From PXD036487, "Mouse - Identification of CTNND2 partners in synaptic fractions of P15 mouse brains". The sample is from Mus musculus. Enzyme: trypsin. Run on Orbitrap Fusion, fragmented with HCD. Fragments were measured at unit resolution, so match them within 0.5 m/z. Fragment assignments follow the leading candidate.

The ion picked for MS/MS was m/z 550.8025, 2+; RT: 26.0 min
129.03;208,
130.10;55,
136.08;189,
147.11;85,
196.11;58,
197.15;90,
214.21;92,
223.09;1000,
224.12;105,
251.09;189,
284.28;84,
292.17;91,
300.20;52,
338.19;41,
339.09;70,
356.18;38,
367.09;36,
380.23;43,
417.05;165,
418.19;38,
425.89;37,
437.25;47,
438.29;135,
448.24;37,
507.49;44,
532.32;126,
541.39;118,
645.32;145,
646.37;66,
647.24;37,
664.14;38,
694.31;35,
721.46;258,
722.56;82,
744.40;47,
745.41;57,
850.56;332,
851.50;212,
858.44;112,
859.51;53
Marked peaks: 147.11 [y1+], 438.29 [y3+], 721.46 [y6+], 850.56 [y7+], 425.89 [y7++], 507.49 [y8++], 251.09 [b2+], 380.23 [b3+], 437.25 [b4+], 129.03 [y1-H2O+], 532.32 [b5-H2O+], 645.32 [b6-H2O+], 223.09 [a2+], 136.08 [immonium Y], 646.37 [b6-H2O+ iso1], 722.56 [y6+ iso1], 851.50 [y7+ iso1]
Likeliest peptide: SYEGILYKK
Confidence: 99%
Formula: C52H81N11O15
Monoisotopic mass: 1099.5914 Da
Backbone bonds with an ion: 6 of 8
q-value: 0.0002
Taxon: Mus musculus
Precursor neutral mass: 1099.590 Da
Stretches of unproven order: Y7-K8